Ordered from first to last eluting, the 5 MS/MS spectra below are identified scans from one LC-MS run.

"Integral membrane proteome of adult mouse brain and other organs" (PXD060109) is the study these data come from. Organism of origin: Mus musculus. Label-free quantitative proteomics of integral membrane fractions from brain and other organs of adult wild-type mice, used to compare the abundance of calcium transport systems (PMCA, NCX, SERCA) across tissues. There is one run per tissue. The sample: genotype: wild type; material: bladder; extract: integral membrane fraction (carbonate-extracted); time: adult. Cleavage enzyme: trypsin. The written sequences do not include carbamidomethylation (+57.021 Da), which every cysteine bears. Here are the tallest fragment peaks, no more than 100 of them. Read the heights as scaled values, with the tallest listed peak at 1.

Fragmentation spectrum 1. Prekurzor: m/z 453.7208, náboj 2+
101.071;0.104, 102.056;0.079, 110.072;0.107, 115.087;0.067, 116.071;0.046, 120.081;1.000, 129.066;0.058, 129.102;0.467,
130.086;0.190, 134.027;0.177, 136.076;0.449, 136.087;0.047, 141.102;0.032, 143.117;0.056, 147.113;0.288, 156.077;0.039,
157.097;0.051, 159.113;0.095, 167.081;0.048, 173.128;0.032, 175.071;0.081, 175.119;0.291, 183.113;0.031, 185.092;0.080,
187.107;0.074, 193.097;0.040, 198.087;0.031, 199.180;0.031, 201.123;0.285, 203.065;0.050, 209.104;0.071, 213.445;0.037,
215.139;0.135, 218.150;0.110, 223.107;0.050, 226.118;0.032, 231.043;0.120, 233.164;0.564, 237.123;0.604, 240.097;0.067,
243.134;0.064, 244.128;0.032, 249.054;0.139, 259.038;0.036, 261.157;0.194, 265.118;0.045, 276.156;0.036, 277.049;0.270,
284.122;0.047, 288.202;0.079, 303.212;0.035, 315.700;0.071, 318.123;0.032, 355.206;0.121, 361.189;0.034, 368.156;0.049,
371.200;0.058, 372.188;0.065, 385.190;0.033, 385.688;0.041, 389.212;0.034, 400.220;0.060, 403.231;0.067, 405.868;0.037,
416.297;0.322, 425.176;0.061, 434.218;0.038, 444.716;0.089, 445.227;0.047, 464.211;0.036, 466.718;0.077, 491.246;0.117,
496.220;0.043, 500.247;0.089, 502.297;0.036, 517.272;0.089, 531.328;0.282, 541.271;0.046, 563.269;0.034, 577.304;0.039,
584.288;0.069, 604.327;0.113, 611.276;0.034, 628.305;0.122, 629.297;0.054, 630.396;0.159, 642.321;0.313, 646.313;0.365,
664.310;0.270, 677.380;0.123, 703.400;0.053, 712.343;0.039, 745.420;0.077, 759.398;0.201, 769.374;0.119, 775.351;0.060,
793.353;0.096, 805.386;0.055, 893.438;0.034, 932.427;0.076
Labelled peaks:
| m/z | ion |
|---|---|
| 175.119 | y1 +R |
| 434.218 | y3 +VC |
| 664.310 | y5 +TE |
| 793.353 | y6 +E |
| 243.134 | b2 +IE |
| 318.123 | y2-NH3 |
| 215.139 | a2 |
| 444.716 | precursor-H2O^2 |
| 102.056 | immonium E |
Putative peptide: IETEVCR [90%]
Mods: only the fixed ones
Precursor error: -0.7 ppm
Matched intensity: 9%
Taxon: Mus musculus
Order not fixed by the main ion series: T3-E4, V5-C6
Likely interfering peptide: FLEQQNK/2 at m/z 453.74, with y1 147.113, y2 261.157, y3 389.212, y4 517.272, y5 646.313, y6 759.398

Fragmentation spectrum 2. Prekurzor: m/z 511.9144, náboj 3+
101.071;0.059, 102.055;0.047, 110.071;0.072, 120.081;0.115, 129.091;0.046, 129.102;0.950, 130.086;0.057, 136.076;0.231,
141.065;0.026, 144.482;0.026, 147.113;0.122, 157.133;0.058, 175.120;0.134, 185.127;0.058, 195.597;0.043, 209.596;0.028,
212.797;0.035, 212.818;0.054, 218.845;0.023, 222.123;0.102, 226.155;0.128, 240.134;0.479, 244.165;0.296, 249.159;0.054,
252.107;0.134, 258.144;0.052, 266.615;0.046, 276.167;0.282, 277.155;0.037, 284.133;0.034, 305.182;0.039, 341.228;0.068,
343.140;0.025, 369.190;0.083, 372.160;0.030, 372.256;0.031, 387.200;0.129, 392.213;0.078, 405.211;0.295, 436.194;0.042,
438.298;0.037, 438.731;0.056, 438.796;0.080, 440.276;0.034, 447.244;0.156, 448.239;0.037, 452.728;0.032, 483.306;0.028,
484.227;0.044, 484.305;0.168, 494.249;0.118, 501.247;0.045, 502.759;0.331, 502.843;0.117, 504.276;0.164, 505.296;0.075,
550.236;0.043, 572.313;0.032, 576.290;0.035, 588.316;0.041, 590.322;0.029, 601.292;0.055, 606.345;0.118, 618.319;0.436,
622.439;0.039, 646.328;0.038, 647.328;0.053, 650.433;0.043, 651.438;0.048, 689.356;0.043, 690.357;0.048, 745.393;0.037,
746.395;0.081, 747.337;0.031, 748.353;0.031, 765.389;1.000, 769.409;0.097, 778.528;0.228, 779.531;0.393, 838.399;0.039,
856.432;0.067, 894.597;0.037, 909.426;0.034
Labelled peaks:
| m/z | ion |
|---|---|
| 147.113 | y1 +K |
| 305.182 | y3 +GT |
| 392.213 | y4 +S |
| 505.296 | y5 +L |
| 606.345 | y6 +T |
| 769.409 | y7 +Y |
| 252.107 | b2 +HN |
| 436.194 | b4 +PS |
| 550.236 | b5 +N |
| 129.102 | y1-H2O |
| 130.086 | y1-NH3 |
| 209.596 | b4-H2O^2 |
| 266.615 | b5-H2O^2 |
| 101.071 | immonium Q |
| 110.071 | immonium H |
| 136.076 | immonium Y |
Putative peptide: HNPSNQSYTLSGTK [90%]
Mods: none
Precursor error: -0.4 ppm
Matched intensity: 23%
Taxon: Mus musculus
Order not fixed by the main ion series: H1-N2, P3-S4, Q6-S7, G12-T13

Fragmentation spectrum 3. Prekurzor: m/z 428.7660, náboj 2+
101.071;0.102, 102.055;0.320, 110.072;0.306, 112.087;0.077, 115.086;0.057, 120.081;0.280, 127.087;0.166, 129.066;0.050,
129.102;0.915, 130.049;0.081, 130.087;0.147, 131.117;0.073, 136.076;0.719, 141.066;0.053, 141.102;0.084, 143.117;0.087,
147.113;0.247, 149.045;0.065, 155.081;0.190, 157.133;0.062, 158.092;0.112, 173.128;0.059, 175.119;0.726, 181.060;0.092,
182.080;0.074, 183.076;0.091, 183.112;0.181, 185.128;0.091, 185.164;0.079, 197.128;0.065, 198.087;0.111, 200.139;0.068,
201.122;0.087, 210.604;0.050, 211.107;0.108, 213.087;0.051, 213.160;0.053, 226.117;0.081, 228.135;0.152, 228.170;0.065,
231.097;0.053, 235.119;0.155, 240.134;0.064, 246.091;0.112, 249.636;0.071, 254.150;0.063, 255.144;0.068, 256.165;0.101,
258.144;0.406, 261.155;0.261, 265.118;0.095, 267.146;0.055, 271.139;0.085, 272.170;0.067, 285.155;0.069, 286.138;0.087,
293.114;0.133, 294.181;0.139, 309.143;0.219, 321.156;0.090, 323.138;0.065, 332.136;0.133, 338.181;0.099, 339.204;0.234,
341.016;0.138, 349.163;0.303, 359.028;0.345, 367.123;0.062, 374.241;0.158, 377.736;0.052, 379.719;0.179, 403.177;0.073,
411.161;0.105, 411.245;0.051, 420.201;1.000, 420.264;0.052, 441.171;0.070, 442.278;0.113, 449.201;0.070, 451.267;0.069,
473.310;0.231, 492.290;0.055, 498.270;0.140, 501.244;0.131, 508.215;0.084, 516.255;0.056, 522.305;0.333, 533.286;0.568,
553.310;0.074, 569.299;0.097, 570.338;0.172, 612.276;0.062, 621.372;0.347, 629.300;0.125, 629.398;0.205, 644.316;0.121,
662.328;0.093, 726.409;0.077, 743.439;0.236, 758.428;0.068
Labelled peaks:
| m/z | ion |
|---|---|
| 147.113 | y1 +K |
| 261.155 | y2 +N |
| 374.241 | y3 +L |
| 473.310 | y4 +V |
| 629.398 | y6 +GV |
| 743.439 | y7 +N |
| 228.135 | b2 +LN |
| 285.155 | b3 +G |
| 129.102 | y1-H2O |
| 130.087 | y1-NH3 |
| 726.409 | y7-NH3 |
| 211.107 | b2-NH3 |
| 267.146 | b3-H2O |
| 200.139 | a2 |
Putative peptide: LNGVVLNK [90%]
Mods: none
Precursor error: -0.4 ppm
Matched intensity: 19%
Taxon: Mus musculus
Order not fixed by the main ion series: none

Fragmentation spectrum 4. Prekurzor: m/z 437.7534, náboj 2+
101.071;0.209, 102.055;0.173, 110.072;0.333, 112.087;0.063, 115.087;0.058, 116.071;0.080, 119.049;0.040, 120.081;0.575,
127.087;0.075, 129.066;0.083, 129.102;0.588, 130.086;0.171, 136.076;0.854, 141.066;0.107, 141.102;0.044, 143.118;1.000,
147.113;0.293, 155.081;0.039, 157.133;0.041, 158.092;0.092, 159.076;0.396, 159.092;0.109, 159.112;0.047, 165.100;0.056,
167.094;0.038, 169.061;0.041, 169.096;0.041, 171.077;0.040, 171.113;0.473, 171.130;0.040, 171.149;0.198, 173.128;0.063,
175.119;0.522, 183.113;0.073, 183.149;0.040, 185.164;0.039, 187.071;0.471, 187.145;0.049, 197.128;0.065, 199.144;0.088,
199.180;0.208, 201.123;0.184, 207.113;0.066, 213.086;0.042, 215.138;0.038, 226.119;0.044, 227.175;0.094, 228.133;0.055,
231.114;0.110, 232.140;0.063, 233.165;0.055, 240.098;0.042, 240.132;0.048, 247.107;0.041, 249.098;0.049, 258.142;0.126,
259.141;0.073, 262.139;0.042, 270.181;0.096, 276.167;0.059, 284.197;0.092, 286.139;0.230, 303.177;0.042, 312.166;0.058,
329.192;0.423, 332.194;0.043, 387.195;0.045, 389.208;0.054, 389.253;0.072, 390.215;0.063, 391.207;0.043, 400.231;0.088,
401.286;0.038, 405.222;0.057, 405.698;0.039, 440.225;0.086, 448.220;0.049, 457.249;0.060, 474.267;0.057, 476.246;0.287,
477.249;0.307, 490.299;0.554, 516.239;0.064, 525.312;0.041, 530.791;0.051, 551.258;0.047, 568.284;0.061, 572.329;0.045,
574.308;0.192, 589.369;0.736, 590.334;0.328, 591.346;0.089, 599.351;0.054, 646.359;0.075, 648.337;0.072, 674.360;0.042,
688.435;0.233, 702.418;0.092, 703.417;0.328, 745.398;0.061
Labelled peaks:
| m/z | ion |
|---|---|
| 175.119 | y1 +R |
| 276.167 | y2 +T |
| 389.253 | y3 +I |
| 490.299 | y4 +T |
| 589.369 | y5 +V |
| 688.435 | y6 +V |
| 187.071 | b2 +DA |
| 286.139 | b3 +V |
| 158.092 | y1-NH3 |
| 259.141 | y2-NH3 |
| 169.061 | b2-H2O |
| 159.076 | a2 |
| 258.142 | a3 |
| 270.181 | int. AVV |
| 112.087 | immonium R-NH3 |
Putative peptide: DAVVTITR [99%]
Mods: none
Precursor error: +0.3 ppm
Matched intensity: 26%
Taxon: Mus musculus
Order not fixed by the main ion series: D1-A2

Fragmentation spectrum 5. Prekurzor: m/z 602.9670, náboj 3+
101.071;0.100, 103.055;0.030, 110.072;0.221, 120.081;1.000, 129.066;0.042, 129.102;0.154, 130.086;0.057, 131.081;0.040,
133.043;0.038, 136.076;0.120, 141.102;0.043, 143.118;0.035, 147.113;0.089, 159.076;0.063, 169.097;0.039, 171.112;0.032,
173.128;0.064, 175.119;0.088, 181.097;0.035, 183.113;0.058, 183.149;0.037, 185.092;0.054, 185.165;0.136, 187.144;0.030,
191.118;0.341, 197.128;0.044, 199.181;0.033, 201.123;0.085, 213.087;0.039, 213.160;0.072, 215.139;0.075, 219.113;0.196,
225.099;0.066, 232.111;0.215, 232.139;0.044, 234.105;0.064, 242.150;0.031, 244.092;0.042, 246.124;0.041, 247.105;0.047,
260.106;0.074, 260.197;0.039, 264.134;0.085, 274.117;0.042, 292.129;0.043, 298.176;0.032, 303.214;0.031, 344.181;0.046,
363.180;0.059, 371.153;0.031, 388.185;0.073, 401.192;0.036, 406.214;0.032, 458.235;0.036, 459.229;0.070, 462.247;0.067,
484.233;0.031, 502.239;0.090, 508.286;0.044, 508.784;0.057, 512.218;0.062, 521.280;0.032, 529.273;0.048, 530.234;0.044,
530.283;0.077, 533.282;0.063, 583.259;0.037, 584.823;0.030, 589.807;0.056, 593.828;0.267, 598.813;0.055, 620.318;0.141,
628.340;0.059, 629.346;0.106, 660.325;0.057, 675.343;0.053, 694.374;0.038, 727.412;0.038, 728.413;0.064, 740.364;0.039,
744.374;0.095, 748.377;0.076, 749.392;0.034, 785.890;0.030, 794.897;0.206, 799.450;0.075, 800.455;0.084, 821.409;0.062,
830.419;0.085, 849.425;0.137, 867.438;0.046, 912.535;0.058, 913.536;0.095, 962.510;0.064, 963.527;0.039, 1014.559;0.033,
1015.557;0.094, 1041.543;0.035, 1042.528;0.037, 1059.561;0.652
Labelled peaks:
| m/z | ion |
|---|---|
| 175.119 | y1 +R |
| 232.139 | y2 +G |
| 363.180 | y3 +M |
| 462.247 | y4 +V |
| 533.282 | y5 +A |
| 620.318 | y6 +S |
| 748.377 | y7 +Q |
| 849.425 | y8 +T |
| 962.510 | y9 +L |
| 1059.561 | y10 +P |
| 530.283 | y10^2 |
| 598.813 | y11^2 +H |
| 744.374 | y14^2 +GFS |
| 794.897 | y15^2 +T |
| 830.419 | y16^2 +A |
| 219.113 | b2 +FA |
| 1041.543 | y10-H2O |
| 1042.528 | y10-NH3 |
| 521.280 | y10-H2O^2 |
| 589.807 | y11-H2O^2 |
| 785.890 | y15-H2O^2 |
| 821.409 | y16-H2O^2 |
| 191.118 | a2 |
| 131.081 | int. TG-CO |
| 143.118 | int. AV-CO |
| 159.076 | int. TG |
| 171.112 | int. AV |
| 187.144 | int. LT-CO |
| 197.128 | int. LT-H2O |
| 215.139 | int. LT |
| 225.099 | int. SH |
| 274.117 | int. GFS-H2O |
| 292.129 | int. GFS |
| 388.185 | int. TQSA |
| 101.071 | immonium Q |
| 110.072 | immonium H |
| 120.081 | immonium F |
Putative peptide: FATGFSHPLTQSAVMGR [99%]
Mods: none
Precursor error: -5.0 ppm
Matched intensity: 54%
Taxon: Mus musculus
Order not fixed by the main ion series: G4-S6